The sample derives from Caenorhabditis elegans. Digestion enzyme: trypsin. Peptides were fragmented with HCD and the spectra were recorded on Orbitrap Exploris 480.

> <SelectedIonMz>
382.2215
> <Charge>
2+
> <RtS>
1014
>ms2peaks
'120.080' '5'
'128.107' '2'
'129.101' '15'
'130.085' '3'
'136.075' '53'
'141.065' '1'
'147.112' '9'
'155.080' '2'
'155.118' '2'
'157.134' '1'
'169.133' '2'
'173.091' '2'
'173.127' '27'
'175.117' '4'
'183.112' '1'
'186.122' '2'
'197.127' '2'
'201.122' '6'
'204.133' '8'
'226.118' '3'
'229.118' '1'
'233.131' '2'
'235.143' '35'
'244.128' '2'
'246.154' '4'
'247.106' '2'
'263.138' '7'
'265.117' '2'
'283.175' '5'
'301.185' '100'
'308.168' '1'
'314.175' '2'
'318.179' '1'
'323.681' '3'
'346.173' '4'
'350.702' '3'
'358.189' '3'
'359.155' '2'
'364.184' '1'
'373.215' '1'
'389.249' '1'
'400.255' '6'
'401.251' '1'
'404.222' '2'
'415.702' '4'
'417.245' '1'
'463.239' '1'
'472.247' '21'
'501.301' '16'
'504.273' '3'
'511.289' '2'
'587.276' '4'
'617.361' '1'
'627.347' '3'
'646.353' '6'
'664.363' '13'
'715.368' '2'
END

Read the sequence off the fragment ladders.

Charge 2+ and m/z 382.2215 put the neutral mass of the precursor at 762.428 Da.

With water plus a proton (19.018) as the starting point, the y ladder from the C-terminus reads:
y1 147.112: +128.094 = K
y2 204.133: +57.021 = G
y3 301.185: +97.052 = P
y4 400.255: +99.070 = V
y5 501.301: +101.046 = T
y6 664.363: +163.062 = Y
From the last y ion to the intact peptide (MH+): 99.07 = V

b-ion ladder, read starting at the N-terminus, from a single proton (1.007):
b2 263.138: +262.131 = maybe V + Y; order not shown
b3 364.184: +101.046 = T

Match = VYTVPGK, mass (calc.) = 762.428 Da.

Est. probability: 99%
Annotated peaks:
129.10  y1-18
130.09  y1-17
136.08  imm. Y
147.11  y1
155.08  int. PG
169.13  int. VP-28
173.13  int. TV-28
183.11  int. TV-18
186.12  y2-18
197.13  int. VP
201.12  int. TV
204.13  y2
235.14  a2
247.11  int. YT-18
263.14  b2
265.12  int. YT
283.18  y3-18
301.19  y3
323.68  y6-18(2+)
346.17  b3-18
364.18  b3
373.22  parent-18(2+)
400.26  y4
501.30  y5
646.35  y6-18
664.36  y6